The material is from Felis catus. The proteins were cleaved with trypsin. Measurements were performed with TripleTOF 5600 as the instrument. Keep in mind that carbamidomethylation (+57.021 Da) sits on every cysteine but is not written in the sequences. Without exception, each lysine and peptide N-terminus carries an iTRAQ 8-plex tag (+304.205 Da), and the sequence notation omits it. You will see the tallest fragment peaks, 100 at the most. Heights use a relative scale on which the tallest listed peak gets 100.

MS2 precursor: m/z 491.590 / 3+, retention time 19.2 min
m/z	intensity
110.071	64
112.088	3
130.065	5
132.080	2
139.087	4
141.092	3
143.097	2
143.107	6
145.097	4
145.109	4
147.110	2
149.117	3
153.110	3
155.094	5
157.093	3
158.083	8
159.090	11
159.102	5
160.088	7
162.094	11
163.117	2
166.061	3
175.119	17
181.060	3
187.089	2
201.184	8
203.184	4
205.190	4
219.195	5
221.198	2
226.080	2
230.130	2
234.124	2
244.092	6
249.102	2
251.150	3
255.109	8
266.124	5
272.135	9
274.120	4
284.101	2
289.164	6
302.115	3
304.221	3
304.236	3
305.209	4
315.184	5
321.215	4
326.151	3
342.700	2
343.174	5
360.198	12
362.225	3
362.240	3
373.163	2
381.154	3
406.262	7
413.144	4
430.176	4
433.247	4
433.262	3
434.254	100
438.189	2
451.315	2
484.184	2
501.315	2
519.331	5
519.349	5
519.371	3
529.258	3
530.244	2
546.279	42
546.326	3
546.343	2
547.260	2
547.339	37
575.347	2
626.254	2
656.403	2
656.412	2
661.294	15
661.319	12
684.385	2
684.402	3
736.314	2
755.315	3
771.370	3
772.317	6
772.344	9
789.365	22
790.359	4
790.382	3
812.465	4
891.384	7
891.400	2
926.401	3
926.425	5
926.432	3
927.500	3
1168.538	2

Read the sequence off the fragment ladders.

Precursor neutral mass is 1471.748 Da (m/z 491.590, charge state 3+).

y series, C-terminal residue first, counted from water plus a proton (19.018):
y1 175.119: +156.101 = R
y2 289.164: +114.045 = N
y3 360.198: +71.034 = A
y4 546.279: +186.081 = W
y5 661.294: +115.015 = D
y6 789.365: +128.071 = Q
y7 926.425: +137.060 = H
MH+ exceeds the last y ion by 546.33, corresponding to tentatively E + L/I, after taking off the terminal +304.21, order unknown

The b series goes from the N-terminus, and its starting value is a proton (1.007):
b1 434.254: +433.247 = E with the terminal +304.21
b2 547.339: +113.085 = L/I
b3 684.402: +137.063 = H
b4 812.465: +128.063 = Q
b5 927.500: +115.035 = D

The matched peptide reads EIHQDWANR and has a calculated mass of 1471.747 Da. Note that the steps do not separate L from I.

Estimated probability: 0.99
Identified fragments: 110.071 imm(H); 112.088 imm(R-NH3); 159.090 imm(W); 175.119 y1; 244.092 internal QD; 251.150 internal IH; 266.124 internal HQ; 272.135 y2-NH3; 274.120 internal DW-CO; 289.164 y2; 302.115 internal DW; 342.700 b3 2+; 343.174 y3-NH3; 360.198 y3; 381.154 internal HQD; 406.262 a1; 430.176 internal QDW; 434.254 b1; 519.349 a2; 529.258 y4-NH3; 546.279 y4; 547.339 b2; 656.403 a3; 661.294 y5; 684.402 b3; 772.344 y6-NH3; 789.365 y6; 812.465 b4; 926.425 y7; 927.500 b5